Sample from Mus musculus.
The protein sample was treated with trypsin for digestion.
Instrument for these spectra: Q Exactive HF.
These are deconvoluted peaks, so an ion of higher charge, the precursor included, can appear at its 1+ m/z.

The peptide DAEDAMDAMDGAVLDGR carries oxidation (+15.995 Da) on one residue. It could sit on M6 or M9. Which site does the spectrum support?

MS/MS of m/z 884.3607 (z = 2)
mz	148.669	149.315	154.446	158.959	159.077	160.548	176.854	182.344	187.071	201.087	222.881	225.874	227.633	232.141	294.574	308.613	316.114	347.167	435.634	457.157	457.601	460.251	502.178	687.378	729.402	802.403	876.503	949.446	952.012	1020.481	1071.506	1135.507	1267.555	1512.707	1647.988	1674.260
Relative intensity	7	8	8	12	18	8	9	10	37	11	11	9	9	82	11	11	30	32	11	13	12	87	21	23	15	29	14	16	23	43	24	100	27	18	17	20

Agreement with y9 at 949.446, y10 at 1020.481 and y11 at 1135.507 is found for M9 but not for M6. With the modification at M9, the peptide reads DAEDAMDAM[+15.9949]DGAVLDGR.

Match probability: 0.99
Peaks accounted for: y11 (1135.51) | y4 (460.25) | y2 (232.14) | y10 (1020.48) | b2 (187.07) | y3 (347.17) | b3 (316.11) | y8 (802.40) | y11-CH4SO (1071.51) | y7 (687.38) | b5 (502.18) | a2 (159.08) | y9 (949.45) | int(AE) (201.09)